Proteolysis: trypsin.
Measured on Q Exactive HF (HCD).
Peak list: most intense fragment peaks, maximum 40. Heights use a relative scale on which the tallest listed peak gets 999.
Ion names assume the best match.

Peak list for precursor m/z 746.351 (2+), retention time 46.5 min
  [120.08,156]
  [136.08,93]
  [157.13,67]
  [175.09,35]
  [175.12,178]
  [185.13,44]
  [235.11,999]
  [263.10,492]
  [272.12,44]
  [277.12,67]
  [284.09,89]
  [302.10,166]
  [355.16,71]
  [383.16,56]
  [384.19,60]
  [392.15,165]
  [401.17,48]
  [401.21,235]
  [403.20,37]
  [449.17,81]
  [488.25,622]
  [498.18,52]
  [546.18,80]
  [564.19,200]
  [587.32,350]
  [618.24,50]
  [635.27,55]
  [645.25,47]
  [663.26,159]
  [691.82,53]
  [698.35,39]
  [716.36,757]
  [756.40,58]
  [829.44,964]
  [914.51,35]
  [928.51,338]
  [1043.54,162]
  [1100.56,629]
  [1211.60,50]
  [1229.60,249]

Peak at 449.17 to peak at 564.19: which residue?
Taking the difference yields 115.02, in agreement with aspartate (D), residue mass 115.03.

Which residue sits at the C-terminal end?
R, that is, arginine.

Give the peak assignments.
175.12 y1
401.21 y3
488.25 y4
587.32 y5
716.36 y6
829.44 y7
928.51 y8
1043.54 y9
1100.56 y10
1229.60 y11
263.10 b2
392.15 b3
449.17 b4
564.19 b5
663.26 b6
384.19 y3-NH3
698.35 y6-H2O
1211.60 y11-H2O
546.18 b5-H2O
645.25 b6-H2O
235.11 a2
635.27 a6
272.12 int(GDV)
277.12 int(FE)
284.09 int(EGD-H2O)
302.10 int(EGD)
401.17 int(EGDV)
120.08 imm F

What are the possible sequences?
DFEGDVIEVSPER
Reliability: almost certain

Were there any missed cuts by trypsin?
The peptide contains none.

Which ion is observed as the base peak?
The signal at m/z 235.11 corresponds to a2, namely the first 2 residues (DF), charge 1+, minus CO.

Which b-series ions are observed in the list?
b2, b3, b4, b5 and b6.